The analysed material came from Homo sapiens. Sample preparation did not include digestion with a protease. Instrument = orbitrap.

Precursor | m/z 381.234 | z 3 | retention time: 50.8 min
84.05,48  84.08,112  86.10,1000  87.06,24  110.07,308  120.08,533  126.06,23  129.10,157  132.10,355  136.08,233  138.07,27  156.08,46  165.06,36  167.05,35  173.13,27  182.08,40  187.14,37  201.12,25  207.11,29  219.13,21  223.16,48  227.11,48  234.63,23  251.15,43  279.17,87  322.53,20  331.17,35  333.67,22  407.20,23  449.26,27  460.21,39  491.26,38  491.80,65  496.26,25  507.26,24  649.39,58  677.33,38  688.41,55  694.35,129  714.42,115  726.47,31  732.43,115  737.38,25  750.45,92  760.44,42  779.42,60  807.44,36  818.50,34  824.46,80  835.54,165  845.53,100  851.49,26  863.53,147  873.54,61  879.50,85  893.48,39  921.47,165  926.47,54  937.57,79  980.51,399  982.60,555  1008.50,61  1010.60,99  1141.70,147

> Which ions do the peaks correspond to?
132.10	y1
279.17	y2
251.15	b2
649.39	b5
750.45	b6
863.53	b7
1010.60	b8
873.54	y7-H2O
732.43	b6-H2O
845.53	b7-H2O
223.16	a2
835.54	a7
982.60	a8
1141.70	parent
84.08	imm. K-NH3
86.10	imm. L/I
87.06	imm. N
110.07	imm. H
120.08	imm. F

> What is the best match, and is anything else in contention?
HLRNKTIFL
ID confidence: confident, 99%